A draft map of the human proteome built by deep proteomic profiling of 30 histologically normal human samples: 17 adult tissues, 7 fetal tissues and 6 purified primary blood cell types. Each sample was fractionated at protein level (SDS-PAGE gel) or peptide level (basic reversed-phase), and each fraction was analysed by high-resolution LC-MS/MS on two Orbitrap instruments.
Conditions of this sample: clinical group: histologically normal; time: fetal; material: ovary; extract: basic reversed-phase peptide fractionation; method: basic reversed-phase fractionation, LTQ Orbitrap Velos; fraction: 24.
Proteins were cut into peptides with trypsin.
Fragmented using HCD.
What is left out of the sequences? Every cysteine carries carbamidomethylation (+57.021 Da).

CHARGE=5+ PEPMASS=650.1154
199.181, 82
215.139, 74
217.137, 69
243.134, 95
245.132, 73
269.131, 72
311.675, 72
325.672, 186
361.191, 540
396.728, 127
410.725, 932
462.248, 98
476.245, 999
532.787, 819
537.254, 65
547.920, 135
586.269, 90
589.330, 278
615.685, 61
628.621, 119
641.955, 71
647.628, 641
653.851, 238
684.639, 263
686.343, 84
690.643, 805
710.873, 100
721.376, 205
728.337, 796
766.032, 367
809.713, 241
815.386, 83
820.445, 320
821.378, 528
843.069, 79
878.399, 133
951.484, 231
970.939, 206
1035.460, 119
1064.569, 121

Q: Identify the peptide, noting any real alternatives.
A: NRHEIAVMLLEGGANPDAKDHYEATAMHR
Confidence: confident, 99%
Other candidates: n/a

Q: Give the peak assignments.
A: [(215.139, "internal-EI-CO"), (217.137, "internal-ML-CO"), (243.134, "internal-EI"), (245.132, "internal-ML"), (269.131, "b4++"), (325.672, "b5++"), (361.191, "b6++"), (410.725, "b7++"), (476.245, "b8++"), (532.787, "b9++"), (537.254, "b4"), (547.920, "y14+++"), (589.330, "b10++"), (628.621, "y17+++"), (647.628, "y18+++"), (653.851, "b11++"), (686.343, "y6"), (690.643, "y19+++"), (710.873, "b13++"), (721.376, "b6"), (728.337, "y20+++"), (766.032, "y21+++"), (809.713, "y22+++"), (815.386, "y7"), (820.445, "b7"), (821.378, "y14++"), (878.399, "y15++"), (951.484, "b8"), (970.939, "y18++"), (1035.460, "y19++"), (1064.569, "b9")]

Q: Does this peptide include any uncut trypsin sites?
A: 2; cleavage was missed after R2 and K19.